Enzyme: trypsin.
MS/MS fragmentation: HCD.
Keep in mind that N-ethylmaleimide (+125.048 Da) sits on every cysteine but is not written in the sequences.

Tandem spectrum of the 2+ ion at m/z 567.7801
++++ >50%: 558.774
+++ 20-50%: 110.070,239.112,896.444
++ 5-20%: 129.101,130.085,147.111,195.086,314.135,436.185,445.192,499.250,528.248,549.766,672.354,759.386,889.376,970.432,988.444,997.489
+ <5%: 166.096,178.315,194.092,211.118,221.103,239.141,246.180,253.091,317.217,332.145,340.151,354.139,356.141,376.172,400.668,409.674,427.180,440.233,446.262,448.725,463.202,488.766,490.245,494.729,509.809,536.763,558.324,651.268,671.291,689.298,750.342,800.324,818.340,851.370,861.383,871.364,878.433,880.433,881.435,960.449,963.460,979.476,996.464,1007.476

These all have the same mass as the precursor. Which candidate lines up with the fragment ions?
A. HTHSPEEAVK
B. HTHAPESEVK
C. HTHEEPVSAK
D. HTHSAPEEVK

The answer is HTHSPEEAVK, option A. b and y ions with a match: 20 for A, 13 for B, 10 for C and 15 for D.

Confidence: 99%
Peaks accounted for:
110.070 → H immonium
129.101 → y1-H2O
130.085 → y1-NH3
147.111 → y1
211.118 → a2
221.103 → b2-H2O
239.112 → b2
246.180 → y2
314.135 → SPE internal
317.217 → y3
356.141 → PEE internal
376.172 → b3
400.668 → b7-H2O(2+)
409.674 → b7(2+)
427.180 → PEEA internal
436.185 → b8-H2O(2+)
445.192 → b8(2+)
446.262 → y4
448.725 → y8(2+)
463.202 → b4
490.245 → y9-H2O(2+)
494.729 → b9(2+)
499.250 → y9(2+)
558.774 → precursor-H2O(2+)
671.291 → b6-H2O
672.354 → y6
689.298 → b6
759.386 → y7
800.324 → b7-H2O
818.340 → b7
861.383 → a8
871.364 → b8-H2O
878.433 → y8-H2O
889.376 → b8
896.444 → y8
960.449 → a9
970.432 → b9-H2O
979.476 → y9-H2O
988.444 → b9
997.489 → y9